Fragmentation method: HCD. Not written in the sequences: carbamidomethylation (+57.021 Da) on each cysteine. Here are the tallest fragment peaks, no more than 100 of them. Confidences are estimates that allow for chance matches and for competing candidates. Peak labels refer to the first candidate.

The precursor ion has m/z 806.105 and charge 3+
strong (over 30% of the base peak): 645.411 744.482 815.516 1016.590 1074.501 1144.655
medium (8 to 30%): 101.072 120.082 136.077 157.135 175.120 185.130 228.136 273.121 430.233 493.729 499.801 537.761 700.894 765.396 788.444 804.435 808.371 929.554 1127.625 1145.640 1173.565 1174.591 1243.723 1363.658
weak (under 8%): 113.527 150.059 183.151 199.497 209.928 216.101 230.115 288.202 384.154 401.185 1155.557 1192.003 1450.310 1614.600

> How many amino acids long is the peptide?
The peptide is 23 residues long.

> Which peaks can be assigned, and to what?
175.120 → y1 +R
288.202 → y2 +L
645.411 → y5 +PLF
744.482 → y6 +V
815.516 → y7 +A
929.554 → y8 +N
1016.590 → y9 +S
1144.655 → y10 +Q
1243.723 → y11 +V
185.130 → b2 +IA
430.233 → b5 +SGT
1074.501 → b11
1173.565 → b12 +V
499.801 → y9-H2O^2
1127.625 → y10-NH3
1155.557 → b12-H2O
157.135 → a2
216.101 → QS internal
228.136 → VQ internal
230.115 → QT internal
273.121 → SNA internal
101.072 → immonium Q
120.082 → immonium F

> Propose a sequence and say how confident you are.
IASGTSEQTQAVVQSNAVPLFLR
Match confidence: 0.99

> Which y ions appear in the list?
y1, y2, y5, y6, y7, y8, y9, y10 and y11.

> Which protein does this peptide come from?
Importin subunit alpha-3 (KPNA4, O00629), residues 142 to 164.